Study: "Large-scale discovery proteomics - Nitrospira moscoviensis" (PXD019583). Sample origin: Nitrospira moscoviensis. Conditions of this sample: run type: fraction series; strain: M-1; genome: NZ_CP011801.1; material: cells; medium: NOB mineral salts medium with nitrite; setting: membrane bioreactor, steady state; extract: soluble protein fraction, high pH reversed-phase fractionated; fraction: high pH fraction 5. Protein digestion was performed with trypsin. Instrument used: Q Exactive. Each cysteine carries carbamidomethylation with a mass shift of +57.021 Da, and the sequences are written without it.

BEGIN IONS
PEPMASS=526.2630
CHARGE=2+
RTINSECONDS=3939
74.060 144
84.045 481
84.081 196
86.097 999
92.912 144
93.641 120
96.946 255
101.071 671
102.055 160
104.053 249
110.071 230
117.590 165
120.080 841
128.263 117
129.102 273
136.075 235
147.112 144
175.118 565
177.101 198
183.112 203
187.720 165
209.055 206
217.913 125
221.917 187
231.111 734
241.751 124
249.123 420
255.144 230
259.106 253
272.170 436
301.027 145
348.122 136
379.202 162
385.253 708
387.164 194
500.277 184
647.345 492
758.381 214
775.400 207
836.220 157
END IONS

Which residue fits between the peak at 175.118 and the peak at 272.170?
Spacing 97.052 -> proline (P), residue mass 97.053.

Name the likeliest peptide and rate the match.
EFQFDLPR
Estimated confidence: near certain, 99%

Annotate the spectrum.
ion	m/z
immonium L/I	86.097
immonium F	120.080
y3	385.253
immonium Q	101.071
y1	175.118
y5	647.345
immonium E-H2O	84.045
y2	272.170
a2	249.123
b2-H2O	259.106
y2-NH3	255.144
y6-NH3	758.381
y6	775.400
b3-H2O	387.164
y4	500.277
y6-H2O^2	379.202
a1	102.055

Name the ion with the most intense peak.
You are looking at immonium L/I at m/z 86.097, which corresponds to the immonium ion of leucine or isoleucine.